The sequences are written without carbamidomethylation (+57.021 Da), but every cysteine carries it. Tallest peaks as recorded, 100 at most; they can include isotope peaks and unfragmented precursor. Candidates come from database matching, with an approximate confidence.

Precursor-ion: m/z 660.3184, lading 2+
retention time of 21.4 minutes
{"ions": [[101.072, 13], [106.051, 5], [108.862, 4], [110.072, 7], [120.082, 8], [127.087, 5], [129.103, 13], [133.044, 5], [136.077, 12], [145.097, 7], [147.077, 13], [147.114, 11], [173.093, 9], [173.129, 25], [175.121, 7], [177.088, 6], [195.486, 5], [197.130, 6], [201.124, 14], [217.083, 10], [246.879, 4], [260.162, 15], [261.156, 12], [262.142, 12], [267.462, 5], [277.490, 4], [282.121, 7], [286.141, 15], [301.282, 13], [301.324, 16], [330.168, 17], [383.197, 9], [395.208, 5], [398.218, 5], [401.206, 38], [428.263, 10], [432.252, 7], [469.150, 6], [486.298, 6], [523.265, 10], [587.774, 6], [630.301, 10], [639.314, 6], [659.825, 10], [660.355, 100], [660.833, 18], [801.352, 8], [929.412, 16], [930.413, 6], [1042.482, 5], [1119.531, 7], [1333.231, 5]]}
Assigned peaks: y1 = 106.051, y2 = 177.088, b3 = 282.121, b4 = 395.208, b5 = 523.265, b7 = 801.352, b8 = 929.412, b9 = 1042.482, imm. Q = 101.072, imm. H = 110.072, imm. Y = 136.077, b8 M+1 = 930.413
Peptide call: SGHIQDYQITAS
Estimated confidence: secure
Not ruled out: n/a
Mods: none
Formula: C56H86N16O21
Error: +5.2 ppm
Intensity explained: 17%
Taxon: Homo sapiens
Termini: one end was not made by the enzyme
Order not fixed by the main ion series: S1-H3, D6-Y7

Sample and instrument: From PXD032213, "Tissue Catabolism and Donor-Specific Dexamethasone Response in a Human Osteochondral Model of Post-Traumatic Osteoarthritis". Taxonomy: Homo sapiens. Recorded for this sample: material: explant culture medium; clinical group: normal (Collins grade 0-1); treatment: no treatment; time: pooled medium days 3-21; medium: low-glucose phenol red-free DMEM. The enzyme used for digestion was trypsin. The mass spectrometer used was Q Exactive HF-X, with HCD as the fragmentation method.